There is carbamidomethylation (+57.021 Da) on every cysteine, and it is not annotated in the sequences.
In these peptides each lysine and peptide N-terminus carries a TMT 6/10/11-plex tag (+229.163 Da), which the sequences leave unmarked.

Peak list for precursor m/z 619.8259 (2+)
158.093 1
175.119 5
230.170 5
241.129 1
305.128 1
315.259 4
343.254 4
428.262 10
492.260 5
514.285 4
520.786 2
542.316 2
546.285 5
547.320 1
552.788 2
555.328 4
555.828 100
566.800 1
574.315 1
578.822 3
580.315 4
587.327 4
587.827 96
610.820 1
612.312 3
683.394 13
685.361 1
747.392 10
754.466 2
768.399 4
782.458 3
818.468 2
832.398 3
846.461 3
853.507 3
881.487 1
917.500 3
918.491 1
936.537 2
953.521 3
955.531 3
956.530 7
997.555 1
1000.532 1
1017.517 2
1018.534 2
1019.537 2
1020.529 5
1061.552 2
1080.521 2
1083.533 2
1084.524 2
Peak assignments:
y1 175.119
y4 492.260
b1 343.254
b5 747.392
b6 846.461
b7 917.500
y1-NH3 158.093
y2-NH3 305.128
y4-CH4SO 428.262
y7-CH4SO 685.361
y8-CH4SO 832.398
b5-CH4SO 683.394
b6-CH4SO 782.458
b8-CH4SO 1000.532
a1 315.259
a6 818.468
precursor-CH4SO++ 587.827
precursor-H2O++ 610.820
intact tag 230.170
Best hit: LM[+15.9949]AADVAM[+15.9949]R - good
Modified residues: oxidation on M2 and oxidation on M8 | Formula: C48[13C]4H92N13[15N]O16S2 | Monoisotopic mass: 1237.6362 Da | Matched intensity: 48% | Bond coverage: 5 of 8 | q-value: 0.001 | Taxon: Chlamydomonas reinhardtii | Measured neutral mass: 1237.637 Da

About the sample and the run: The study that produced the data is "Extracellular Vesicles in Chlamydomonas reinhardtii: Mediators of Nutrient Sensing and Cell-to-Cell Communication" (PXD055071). Biological source: Chlamydomonas reinhardtii. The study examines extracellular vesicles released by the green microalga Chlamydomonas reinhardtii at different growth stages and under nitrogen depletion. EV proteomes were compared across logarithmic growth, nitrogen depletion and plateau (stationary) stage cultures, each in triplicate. Sample conditions: material: extracellular vesicles from culture medium. The protease here was trypsin. Measured on Orbitrap Fusion (HCD).